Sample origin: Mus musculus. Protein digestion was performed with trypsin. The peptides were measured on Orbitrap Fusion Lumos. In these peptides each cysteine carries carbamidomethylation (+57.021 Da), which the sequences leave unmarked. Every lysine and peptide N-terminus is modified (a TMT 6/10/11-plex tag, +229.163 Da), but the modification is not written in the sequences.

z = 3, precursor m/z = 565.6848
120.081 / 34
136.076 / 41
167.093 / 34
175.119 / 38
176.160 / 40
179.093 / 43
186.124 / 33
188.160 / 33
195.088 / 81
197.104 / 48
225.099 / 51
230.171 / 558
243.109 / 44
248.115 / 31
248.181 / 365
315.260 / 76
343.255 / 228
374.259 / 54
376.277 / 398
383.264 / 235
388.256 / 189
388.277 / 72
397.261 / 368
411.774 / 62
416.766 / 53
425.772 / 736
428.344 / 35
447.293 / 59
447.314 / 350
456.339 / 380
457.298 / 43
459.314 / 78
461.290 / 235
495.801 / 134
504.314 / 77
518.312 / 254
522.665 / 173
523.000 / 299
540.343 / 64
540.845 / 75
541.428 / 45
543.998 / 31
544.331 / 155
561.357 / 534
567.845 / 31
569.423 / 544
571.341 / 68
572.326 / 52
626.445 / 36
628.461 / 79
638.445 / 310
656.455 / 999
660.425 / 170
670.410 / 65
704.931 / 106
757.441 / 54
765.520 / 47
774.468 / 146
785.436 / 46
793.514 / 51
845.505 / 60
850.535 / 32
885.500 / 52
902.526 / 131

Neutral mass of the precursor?
The neutral mass is 1694.033 Da, from (m/z − 1.00728) × 3.

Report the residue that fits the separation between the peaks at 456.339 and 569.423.
A difference of 113.084 is observed; it matches leucine or isoleucine (L/I), residue mass 113.084.

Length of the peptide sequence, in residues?
The peptide is 12 residues long.

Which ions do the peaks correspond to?
y(1)+ +K	376.277
y(2)+ +A	447.314
y(3)+ +N	561.357
y(4)+ +V	660.425
y(5)+ +N	774.468
y(6)+ +A	845.505
y(7)+ +G	902.526
b(1)+ +L	343.255
b(2)+ +L	456.339
b(3)+ +L	569.423
b(4)+ +S	656.455
b(5)+ +H	793.514
b(5)++	397.261
b(6)+ +G	850.535
b(6)++	425.772
b(7)++ +A	461.290
b(8)++ +N	518.312
b(9)++ +V	567.845
y(3)-NH3+	544.331
y(5)-NH3+	757.441
y(7)-NH3+	885.500
b(4)-H2O+	638.445
b(5)-H2O++	388.256
b(6)-H2O++	416.766
a(1)+	315.260
a(2)+	428.344
a(3)+	541.428
a(4)+	628.461
a(5)+	765.520
int. HG-CO	167.093
int. HG	195.088
int. SH-CO	197.104
int. SH	225.099
int. GAN	243.109
cleaved tag	230.171

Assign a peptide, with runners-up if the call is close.
LLLSHGANVNAK (prob. 0.99)